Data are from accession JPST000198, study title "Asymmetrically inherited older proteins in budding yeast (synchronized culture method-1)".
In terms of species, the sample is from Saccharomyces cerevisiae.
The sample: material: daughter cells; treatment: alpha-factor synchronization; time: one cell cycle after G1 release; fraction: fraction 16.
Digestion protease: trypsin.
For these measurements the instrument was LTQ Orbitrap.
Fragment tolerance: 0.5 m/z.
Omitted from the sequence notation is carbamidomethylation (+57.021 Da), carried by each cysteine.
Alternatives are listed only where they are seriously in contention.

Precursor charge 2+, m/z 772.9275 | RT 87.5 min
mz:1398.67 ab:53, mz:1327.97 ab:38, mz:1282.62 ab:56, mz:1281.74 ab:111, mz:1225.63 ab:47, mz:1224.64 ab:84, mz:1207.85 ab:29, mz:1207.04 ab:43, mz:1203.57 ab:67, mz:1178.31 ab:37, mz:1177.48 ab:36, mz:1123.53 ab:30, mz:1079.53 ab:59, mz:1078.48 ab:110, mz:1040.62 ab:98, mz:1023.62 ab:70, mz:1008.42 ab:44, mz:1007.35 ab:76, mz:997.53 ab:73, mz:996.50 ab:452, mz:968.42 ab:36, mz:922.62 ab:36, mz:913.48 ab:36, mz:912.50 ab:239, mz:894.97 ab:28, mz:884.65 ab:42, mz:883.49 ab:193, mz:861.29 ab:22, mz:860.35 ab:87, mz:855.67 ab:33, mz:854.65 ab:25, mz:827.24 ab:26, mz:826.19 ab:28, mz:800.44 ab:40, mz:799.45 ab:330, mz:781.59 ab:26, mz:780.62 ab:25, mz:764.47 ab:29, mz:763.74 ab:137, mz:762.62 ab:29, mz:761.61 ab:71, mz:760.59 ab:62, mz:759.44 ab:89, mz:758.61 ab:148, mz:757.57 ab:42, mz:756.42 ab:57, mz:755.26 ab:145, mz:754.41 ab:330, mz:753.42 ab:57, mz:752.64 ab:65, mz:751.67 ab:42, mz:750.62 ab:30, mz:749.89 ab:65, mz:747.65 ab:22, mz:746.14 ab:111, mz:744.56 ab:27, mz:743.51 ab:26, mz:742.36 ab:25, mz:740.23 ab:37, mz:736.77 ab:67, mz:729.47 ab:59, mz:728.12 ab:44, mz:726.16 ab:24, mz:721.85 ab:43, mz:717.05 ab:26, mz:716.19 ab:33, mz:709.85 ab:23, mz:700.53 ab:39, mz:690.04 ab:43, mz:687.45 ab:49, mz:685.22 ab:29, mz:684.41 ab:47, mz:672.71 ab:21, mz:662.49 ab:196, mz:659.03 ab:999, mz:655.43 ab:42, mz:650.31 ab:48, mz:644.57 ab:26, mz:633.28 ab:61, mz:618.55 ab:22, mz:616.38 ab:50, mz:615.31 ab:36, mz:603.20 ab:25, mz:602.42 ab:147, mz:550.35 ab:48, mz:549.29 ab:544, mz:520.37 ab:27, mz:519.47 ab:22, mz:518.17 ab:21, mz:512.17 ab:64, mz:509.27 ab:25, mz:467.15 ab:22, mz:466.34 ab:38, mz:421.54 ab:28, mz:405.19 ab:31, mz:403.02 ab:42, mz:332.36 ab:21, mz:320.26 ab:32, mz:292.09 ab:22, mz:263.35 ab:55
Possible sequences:
#1 IDIYQIHIPYAAK [0.99]
Mods: none; Chemical formula: C74H113N17O19; Mass error: +0.4 ppm; Share of listed intensity explained: 50%; Bonds covered: 8 of 12; Protein: DNA-directed RNA polymerase II subunit RPB2 (RPB2, P08518); Protein positions: 1189-1201; Organism: Saccharomyces cerevisiae; Residues the ladder does not order: I1-D2, P9-A12
Annotation:
y5: 549.29
y5 M+1: 550.35
y10(2+): 602.42
b5-H2O: 615.31
b5-NH3: 616.38
b5: 633.28
y11(2+): 659.03
y6: 662.49
precursor-H2O(2+): 763.74
y7: 799.45
y7 M+1: 800.44
b7: 883.49
b7 M+1: 884.65
y8: 912.50
y8 M+1: 913.48
b8: 996.50
b8 M+1: 997.53
y9: 1040.62
y10: 1203.57
b12: 1398.67